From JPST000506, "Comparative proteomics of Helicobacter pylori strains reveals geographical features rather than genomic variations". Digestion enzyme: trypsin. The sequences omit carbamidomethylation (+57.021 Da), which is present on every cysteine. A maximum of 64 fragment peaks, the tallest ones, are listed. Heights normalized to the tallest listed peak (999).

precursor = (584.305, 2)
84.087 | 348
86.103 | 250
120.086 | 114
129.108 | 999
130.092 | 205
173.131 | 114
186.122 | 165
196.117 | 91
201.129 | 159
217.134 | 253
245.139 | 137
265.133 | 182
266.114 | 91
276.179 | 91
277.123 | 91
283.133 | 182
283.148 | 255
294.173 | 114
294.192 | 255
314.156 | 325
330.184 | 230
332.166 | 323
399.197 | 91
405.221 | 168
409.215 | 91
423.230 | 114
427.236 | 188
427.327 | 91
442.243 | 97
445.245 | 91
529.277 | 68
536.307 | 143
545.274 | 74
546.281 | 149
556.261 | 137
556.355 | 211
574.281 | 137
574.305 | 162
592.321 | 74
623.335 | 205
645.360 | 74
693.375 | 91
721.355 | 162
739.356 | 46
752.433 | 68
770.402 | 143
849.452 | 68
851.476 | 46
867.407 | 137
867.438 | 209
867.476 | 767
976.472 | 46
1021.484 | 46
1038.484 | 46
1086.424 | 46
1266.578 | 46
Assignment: DGKPFSLEFK
Confidence: confident, 99%
PTMs: none; Elemental formula: C55H82N12O16; Share of listed intensity explained: 26%; Bond coverage: 7 of 9; Source protein: Outer-membrane lipoprotein carrier protein (lolA, O25474); Neutral mass: 1166.595 Da; Stretches of unproven order: D1-K3
Peak assignments:
84.087 | 348 none
86.103 | 250 none
120.086 | 114 none
129.108 | 999 none
130.092 | 205 none
173.131 | 114 none
186.122 | 165 none
196.117 | 91 none
201.129 | 159 none
217.134 | 253 none
245.139 | 137 none
265.133 | 182 none
266.114 | 91 none
276.179 | 91 none
277.123 | 91 none
283.133 | 182 b3-H2O
283.148 | 255 none
294.173 | 114 y2
294.192 | 255 none
314.156 | 325 none
330.184 | 230 none
332.166 | 323 none
399.197 | 91 none
405.221 | 168 y3-H2O
409.215 | 91 none
423.230 | 114 y3
427.236 | 188 none
427.327 | 91 none
442.243 | 97 none
445.245 | 91 internal-PFSL
529.277 | 68 none
536.307 | 143 y4
545.274 | 74 b5
546.281 | 149 none
556.261 | 137 none
556.355 | 211 none
574.281 | 137 internal-PFSLE
574.305 | 162 none
592.321 | 74 none
623.335 | 205 y5
645.360 | 74 none
693.375 | 91 none
721.355 | 162 internal-PFSLEF
739.356 | 46 none
752.433 | 68 none
770.402 | 143 y6
849.452 | 68 y7-H2O
851.476 | 46 none
867.407 | 137 none
867.438 | 209 none
867.476 | 767 y7
976.472 | 46 none
1021.484 | 46 b9
1038.484 | 46 none
1086.424 | 46 none
1266.578 | 46 none